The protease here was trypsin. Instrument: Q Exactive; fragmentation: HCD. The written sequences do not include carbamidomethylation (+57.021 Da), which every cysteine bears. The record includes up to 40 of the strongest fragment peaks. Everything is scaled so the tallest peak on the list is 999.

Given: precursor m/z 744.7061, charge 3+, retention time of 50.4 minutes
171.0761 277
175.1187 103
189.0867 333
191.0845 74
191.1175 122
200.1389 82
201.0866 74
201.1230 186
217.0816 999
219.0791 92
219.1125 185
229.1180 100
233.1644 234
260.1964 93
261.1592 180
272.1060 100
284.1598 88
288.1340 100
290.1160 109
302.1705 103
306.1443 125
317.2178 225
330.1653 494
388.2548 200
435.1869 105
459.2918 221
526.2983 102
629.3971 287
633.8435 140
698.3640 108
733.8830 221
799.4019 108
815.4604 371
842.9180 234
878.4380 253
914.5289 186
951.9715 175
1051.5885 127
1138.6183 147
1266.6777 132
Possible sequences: {"TDIFASMAEGASHVADGIAAGIK": "99%"}
PTMs: none
Elemental formula: C96H154N26O33S
Monoisotopic mass: 2231.0892 Da
Matched intensity: 91%
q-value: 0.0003
Labelled peaks:
a2	189.09
int. SM-CO	191.08
int. FA-CO	191.12
int. AE	201.09
int. DI-CO	201.12
b2	217.08
int. SM	219.08
int. FA	219.11
int. DI	229.12
int. IF-CO	233.16
y2	260.20
int. IF	261.16
int. ASM-H2O	272.11
int. FAS-H2O	288.13
int. ASM	290.12
a3	302.17
int. FAS	306.14
y3	317.22
b3	330.17
y4	388.25
y5	459.29
y11^2	526.30
y7	629.40
y14^2	633.84
y15^2	698.36
y16^2	733.88
y17^2	799.40
y9	815.46
y18^2	842.92
y19^2	878.44
y10	914.53
y20^2	951.97
y11	1051.59
y12	1138.62
y14	1266.68